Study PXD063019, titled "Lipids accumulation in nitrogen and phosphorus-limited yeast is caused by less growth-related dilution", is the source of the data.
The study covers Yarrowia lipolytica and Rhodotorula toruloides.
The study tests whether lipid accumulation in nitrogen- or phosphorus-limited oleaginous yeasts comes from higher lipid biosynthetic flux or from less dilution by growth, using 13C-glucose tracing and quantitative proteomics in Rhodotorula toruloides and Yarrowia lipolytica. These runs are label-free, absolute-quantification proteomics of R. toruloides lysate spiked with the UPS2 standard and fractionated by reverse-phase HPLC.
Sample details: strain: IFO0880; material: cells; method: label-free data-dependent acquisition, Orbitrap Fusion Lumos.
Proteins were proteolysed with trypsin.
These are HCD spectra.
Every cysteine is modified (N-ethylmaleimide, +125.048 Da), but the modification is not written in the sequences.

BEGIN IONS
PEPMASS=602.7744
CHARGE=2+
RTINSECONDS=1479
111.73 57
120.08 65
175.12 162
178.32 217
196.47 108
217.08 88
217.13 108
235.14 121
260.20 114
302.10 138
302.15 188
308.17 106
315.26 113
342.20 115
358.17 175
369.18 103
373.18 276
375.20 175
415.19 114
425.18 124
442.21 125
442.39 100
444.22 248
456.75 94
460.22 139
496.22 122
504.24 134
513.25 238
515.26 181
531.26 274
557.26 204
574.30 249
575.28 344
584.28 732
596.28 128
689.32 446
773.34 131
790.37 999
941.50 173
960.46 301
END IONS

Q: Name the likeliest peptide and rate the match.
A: EDGLTNAEAER (99%)

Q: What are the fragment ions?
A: 175.12 y1 | 217.08 a2 | 302.10 b3 | 358.17 y3-NH3 | 375.20 y3 | 504.24 y4 | 557.26 y5-H2O | 575.28 y5 | 689.32 y6 | 773.34 y7-NH3 | 790.37 y7 | 960.46 y9

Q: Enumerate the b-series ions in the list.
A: b3.

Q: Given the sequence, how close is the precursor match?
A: The theoretical value, m/z 602.7757, yields a relative error of -2.1 ppm.